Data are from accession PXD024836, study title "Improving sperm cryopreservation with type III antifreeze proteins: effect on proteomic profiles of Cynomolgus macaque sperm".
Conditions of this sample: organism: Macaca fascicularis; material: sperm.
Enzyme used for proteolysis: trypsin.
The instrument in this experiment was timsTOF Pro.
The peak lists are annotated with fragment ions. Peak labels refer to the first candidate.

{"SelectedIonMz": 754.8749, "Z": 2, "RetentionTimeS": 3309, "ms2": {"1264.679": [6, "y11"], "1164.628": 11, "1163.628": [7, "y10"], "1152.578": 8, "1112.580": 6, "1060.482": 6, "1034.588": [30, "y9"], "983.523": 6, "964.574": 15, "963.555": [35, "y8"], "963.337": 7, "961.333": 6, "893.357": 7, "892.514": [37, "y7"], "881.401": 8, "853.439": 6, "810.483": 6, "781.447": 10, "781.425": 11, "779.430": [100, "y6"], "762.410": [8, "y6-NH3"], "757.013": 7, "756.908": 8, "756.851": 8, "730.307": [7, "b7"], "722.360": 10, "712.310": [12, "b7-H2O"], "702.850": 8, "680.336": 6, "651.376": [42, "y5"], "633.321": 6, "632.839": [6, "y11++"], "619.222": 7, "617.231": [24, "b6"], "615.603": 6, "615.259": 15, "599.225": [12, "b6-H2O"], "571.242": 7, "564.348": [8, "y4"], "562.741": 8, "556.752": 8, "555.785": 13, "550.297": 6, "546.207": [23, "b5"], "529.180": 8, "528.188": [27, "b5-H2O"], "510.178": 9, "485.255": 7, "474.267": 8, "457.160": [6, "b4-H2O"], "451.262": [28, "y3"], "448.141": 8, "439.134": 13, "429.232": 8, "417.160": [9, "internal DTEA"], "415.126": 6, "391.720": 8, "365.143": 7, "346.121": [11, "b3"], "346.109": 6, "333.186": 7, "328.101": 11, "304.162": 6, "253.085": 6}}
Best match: EDTEAAIQSILYR
Probability correct: 99%
Modifications: none
Calculated monoisotopic mass: 1507.7518 Da
Mass error: -11.0 ppm
Share of listed intensity explained: 55%
Backbone bonds with an ion: 9 of 12
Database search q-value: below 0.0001